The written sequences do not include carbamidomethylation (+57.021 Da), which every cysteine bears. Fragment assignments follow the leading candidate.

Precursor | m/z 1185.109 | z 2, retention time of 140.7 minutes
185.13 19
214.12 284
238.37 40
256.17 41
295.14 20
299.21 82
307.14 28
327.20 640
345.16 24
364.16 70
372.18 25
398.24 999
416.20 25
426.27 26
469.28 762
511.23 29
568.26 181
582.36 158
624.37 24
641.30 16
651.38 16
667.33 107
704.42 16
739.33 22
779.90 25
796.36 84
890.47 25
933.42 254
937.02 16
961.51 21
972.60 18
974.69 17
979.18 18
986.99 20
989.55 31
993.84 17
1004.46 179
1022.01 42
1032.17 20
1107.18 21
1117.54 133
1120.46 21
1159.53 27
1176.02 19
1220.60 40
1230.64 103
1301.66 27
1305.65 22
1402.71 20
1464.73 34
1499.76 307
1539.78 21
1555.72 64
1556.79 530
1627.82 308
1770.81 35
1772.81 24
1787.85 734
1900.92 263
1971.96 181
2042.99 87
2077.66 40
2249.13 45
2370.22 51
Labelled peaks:
307.14	y2 +CK
364.16	y3 +G
511.23	y4 +F
568.26	y5 +G
667.33	y6 +V
796.36	y7 +E
933.42	y8 +H
1004.46	y9 +A
1117.54	y10 +L
1230.64	y11 +L
1301.66	y12 +A
1402.71	y13 +T
1499.76	y14 +P
1556.79	y15 +G
1627.82	y16 +A
1787.85	y17 +C
1900.92	y18 +I
1971.96	y19 +A
2042.99	y20 +A
1022.01	y20²⁺
214.12	b2 +(carb)-GL
327.20	b3 +I
398.24	b4 +A
469.28	b5 +A
582.36	b6 +I
1539.78	y15-NH3
1770.81	y17-NH3
299.21	a3
185.13	internal IA
256.17	internal IAA
345.16	internal AIC
416.20	internal AAIC
Candidate: (carb)-GLIAAICAGPTALLAHEVGFGCK
Estimated confidence: 0.90
Could also be: none
Modified residues: carbamylation on the N-terminus | Bond coverage: 20 of 22 | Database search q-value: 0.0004 | From protein: Parkinson disease protein 7 homolog (Park7, O88767) | Species: Rattus norvegicus | Residues whose order the peaks leave open: G1-L2, C22-K23

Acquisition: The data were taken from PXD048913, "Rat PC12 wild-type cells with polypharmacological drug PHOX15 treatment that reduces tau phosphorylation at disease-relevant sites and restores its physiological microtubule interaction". Sample organism: Rattus norvegicus. The digesting enzyme was trypsin. Acquired on Q Exactive.